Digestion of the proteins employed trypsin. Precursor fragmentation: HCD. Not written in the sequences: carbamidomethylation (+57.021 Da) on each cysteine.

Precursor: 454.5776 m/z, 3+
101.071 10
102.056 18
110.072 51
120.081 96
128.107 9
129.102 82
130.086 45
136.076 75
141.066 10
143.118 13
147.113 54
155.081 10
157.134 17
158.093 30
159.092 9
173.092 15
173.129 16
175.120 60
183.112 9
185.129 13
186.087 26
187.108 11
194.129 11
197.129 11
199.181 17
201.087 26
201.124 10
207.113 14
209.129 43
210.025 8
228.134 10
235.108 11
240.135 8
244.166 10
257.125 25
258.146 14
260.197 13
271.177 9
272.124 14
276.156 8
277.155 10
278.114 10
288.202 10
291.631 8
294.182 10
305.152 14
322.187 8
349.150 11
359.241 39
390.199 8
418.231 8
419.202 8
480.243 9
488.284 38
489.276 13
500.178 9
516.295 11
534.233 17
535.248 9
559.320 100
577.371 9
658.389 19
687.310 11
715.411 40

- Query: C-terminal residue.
  R = arginine.

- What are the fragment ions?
  175.120 (y(1) +R); 288.202 (y(2) +I); 359.241 (y(3) +A); 488.284 (y(4) +E); 559.320 (y(5) +A); 658.389 (y(6) +V); 715.411 (y(7) +G); 186.087 (b(2) +NA); 257.125 (b(3) +A); 534.233 (b(5) +YN); 271.177 (y(2)-NH3); 687.310 (b(7)-NH3); 158.093 (a(2)); 228.134 (int. GVA); 272.124 (int. AEA); 349.150 (int. AYN); 102.056 (immonium E); 136.076 (immonium Y)

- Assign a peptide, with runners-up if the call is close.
  NAAYNLGVAEAIR
P(correct): 99%
Other possibilities: nothing close

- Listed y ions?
  y1, y2, y3, y4, y5, y6 and y7.

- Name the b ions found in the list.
  b2, b3 and b5.

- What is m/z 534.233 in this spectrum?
  You are looking at b(5) at m/z 534.233, which corresponds to the first 5 residues (NAAYN), charge 1+.

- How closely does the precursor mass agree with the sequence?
  The theoretical m/z is 454.5772, which gives an error of +0.8 ppm.